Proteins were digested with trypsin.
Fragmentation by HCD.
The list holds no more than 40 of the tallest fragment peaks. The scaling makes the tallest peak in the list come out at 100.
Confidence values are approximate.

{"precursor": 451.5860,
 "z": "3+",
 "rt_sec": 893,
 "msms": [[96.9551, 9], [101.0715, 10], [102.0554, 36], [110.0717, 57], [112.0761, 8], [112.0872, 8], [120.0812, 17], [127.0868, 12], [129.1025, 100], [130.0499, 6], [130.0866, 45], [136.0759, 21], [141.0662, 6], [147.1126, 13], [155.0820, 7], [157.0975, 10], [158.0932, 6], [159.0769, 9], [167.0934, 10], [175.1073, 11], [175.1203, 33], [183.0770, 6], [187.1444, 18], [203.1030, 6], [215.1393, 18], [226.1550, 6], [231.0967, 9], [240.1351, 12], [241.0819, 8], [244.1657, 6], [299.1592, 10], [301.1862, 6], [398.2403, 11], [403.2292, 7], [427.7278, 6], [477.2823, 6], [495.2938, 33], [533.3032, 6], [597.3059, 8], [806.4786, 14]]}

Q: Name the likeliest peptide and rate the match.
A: TTSEKPTLPPGPK, 99%

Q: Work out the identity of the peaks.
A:
* 102.0554 = imm. E
* 129.1025 = y1-H2O
* 130.0866 = y1-NH3
* 147.1126 = y1
* 175.1073 = a2
* 203.1030 = b2
* 226.1550 = y2-H2O
* 244.1657 = y2
* 301.1862 = y3
* 398.2403 = y4
* 495.2938 = y5
* 806.4786 = y8

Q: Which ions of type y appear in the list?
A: y1, y2, y3, y4, y5 and y8.

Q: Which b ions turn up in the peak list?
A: b2.

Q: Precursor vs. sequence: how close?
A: That is an error of +1.1 ppm, since the calculated m/z is 451.5855.

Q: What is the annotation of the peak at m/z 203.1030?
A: That peak, m/z 203.1030, is b2: the first 2 residues (TT), charge 1+.